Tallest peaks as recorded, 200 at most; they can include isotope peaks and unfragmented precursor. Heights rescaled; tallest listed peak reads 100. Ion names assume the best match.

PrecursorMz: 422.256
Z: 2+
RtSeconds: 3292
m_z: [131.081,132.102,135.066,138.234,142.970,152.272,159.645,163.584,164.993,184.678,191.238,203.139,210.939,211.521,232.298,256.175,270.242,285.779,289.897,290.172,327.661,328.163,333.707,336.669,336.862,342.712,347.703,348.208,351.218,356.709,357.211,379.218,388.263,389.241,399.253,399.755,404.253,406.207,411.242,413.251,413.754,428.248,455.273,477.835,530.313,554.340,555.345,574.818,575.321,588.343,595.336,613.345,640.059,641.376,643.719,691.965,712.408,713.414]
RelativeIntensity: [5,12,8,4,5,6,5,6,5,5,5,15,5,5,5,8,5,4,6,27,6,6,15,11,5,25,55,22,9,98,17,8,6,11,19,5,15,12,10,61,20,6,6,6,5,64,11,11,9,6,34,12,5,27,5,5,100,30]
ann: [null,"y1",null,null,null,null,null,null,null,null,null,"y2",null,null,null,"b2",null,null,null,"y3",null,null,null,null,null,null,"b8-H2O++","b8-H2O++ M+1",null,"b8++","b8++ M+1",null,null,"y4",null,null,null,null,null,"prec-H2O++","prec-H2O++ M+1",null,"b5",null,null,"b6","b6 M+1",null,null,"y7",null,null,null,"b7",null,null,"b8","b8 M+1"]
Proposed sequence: VRAGAVSAL, likely; else RLGQVSAL, unlikely
Measured neutral mass: 842.497 Da

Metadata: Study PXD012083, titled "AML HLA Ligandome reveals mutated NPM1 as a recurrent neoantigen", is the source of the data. The specimen is from Homo sapiens. Experimental condition: material: peripheral blood mononuclear cells; clinical group: acute myeloid leukemia; extract: HLA-bound peptides (immunoprecipitation). A protease was not used on the sample before the peptides were measured. Peptide fragmentation: CID.